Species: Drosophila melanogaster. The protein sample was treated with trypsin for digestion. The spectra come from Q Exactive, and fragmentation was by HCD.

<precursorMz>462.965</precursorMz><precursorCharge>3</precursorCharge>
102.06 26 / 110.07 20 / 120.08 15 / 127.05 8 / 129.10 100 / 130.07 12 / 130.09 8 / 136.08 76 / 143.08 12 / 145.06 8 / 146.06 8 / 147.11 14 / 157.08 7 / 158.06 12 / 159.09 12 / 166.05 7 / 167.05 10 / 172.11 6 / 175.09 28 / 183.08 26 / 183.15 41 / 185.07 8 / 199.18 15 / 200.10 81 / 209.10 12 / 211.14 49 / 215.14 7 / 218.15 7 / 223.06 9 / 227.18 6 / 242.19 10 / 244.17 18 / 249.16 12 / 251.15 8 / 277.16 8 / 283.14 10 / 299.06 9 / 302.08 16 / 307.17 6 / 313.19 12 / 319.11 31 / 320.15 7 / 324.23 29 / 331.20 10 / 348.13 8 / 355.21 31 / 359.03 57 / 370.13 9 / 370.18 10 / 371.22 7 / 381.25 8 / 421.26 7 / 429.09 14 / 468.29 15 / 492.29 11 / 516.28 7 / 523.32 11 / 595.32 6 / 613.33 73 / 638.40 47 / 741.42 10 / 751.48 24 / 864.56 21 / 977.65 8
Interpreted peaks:
- y1 +K, 147.11
- y2 +A, 218.15
- y3 +H, 355.21
- y4 +I, 468.29
- y6 +GI, 638.40
- y7 +L, 751.48
- y8 +L, 864.56
- y9 +L, 977.65
- b2 +AQ, 200.10
- b3 +I, 313.19
- b5 +PL, 523.32
- y1-H2O, 129.10
- y1-NH3, 130.09
- b2-NH3, 183.08
- a2, 172.11
- internal IPL, 324.23
- internal GIIH, 421.26
- H immonium, 110.07
Ranking:
- AQIPLLLGIIHAK | confident, 99%
Calculated monoisotopic mass: 1385.8759 Da | Explained intensity: 38% | Protein: LD29716p (Dmel\CG32756, Q95RH3) | Protein positions: 133-145 | Species: Drosophila melanogaster | Residues the ladder does not order: A1-Q2, G8-I9